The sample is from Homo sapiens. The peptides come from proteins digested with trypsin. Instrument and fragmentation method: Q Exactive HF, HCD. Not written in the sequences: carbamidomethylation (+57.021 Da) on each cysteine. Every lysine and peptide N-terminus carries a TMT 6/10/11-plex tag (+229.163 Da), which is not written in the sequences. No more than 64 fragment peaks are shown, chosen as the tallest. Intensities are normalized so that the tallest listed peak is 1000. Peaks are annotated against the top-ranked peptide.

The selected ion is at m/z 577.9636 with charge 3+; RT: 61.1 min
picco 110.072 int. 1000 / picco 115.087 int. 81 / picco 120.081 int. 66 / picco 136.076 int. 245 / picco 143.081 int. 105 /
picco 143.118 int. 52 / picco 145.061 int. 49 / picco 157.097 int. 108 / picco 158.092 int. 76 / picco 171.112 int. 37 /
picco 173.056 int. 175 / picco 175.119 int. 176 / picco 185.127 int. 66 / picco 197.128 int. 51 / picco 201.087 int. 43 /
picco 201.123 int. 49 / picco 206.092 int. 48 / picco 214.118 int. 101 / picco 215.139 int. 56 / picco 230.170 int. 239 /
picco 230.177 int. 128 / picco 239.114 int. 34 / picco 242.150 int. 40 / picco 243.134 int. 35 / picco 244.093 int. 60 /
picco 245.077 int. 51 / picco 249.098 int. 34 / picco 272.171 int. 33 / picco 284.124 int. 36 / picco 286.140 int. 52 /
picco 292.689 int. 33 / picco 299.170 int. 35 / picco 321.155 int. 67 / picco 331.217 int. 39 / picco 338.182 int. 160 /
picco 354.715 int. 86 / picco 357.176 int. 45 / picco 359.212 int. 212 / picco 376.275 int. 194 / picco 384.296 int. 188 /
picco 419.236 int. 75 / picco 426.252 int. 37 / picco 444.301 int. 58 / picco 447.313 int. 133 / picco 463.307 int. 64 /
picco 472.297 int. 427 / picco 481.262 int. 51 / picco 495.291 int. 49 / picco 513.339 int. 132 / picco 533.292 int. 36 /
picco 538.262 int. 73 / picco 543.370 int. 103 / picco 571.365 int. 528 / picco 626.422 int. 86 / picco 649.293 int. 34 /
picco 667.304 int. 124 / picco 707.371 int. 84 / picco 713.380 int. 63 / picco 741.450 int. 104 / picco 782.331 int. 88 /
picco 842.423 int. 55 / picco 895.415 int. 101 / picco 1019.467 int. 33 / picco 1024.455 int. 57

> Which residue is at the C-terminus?
Arginine, R.

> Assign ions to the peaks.
110.07 (H immonium), 136.08 (Y immonium), 158.09 (y1-NH3), 175.12 (y1), 201.09 (int EA), 215.14 (int EL-CO), 230.17 (whole tag), 243.13 (int EL), 245.08 (int DE), 321.16 (y2-NH3), 331.22 (a1), 338.18 (y2), 354.72 (b4^2), 359.21 (b1), 419.24 (b5^2), 444.30 (a2), 472.30 (b2), 533.29 (b7^2), 538.26 (y4), 543.37 (a3), 571.37 (b3), 649.29 (y5-H2O), 667.30 (y5), 782.33 (y6), 895.42 (y7), 1024.46 (y8)

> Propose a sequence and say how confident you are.
Q[+0.9840]LVHELDEAEYR
Probability: 99%

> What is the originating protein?
Proteasome activator complex subunit 1 (PSME1, Q06323), residues 199 to 210.

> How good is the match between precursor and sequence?
Theory gives m/z 577.9632; the error is then +0.7 ppm.

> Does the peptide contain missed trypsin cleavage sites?
The peptide contains none.